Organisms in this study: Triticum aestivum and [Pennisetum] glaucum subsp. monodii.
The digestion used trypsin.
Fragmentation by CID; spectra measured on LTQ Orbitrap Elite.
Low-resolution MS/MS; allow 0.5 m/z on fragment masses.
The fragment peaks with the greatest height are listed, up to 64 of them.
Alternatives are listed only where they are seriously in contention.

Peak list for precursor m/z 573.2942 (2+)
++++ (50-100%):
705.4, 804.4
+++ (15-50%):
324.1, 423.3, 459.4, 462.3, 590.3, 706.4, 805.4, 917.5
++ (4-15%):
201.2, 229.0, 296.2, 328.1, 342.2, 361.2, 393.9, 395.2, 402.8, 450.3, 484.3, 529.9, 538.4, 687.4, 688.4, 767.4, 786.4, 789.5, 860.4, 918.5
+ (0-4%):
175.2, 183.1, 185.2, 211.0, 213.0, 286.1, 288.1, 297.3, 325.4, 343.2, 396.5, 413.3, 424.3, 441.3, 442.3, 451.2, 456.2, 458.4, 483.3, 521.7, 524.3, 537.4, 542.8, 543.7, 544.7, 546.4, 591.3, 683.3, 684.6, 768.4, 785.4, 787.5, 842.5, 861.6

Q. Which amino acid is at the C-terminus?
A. R, arginine.

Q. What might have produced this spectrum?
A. EVIVDQTGER
Certainty: 99%
Other contenders: none found

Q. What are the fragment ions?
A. 175.2 (y1) | 361.2 (y3) | 462.3 (y4) | 590.3 (y5) | 705.4 (y6) | 804.4 (y7) | 402.8 (y7++) | 917.5 (y8) | 459.4 (y8++) | 229.0 (b2) | 342.2 (b3) | 441.3 (b4) | 785.4 (b7) | 842.5 (b8) | 687.4 (y6-H2O) | 786.4 (y7-H2O) | 324.1 (b3-H2O) | 423.3 (b4-H2O) | 538.4 (b5-H2O) | 767.4 (b7-H2O) | 201.2 (a2) | 413.3 (a4) | 424.3 (b4-H2O M+1) | 591.3 (y5 M+1) | 706.4 (y6 M+1) | 787.5 (y7-H2O M+1) | 805.4 (y7 M+1) | 918.5 (y8 M+1)

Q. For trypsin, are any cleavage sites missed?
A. There are none.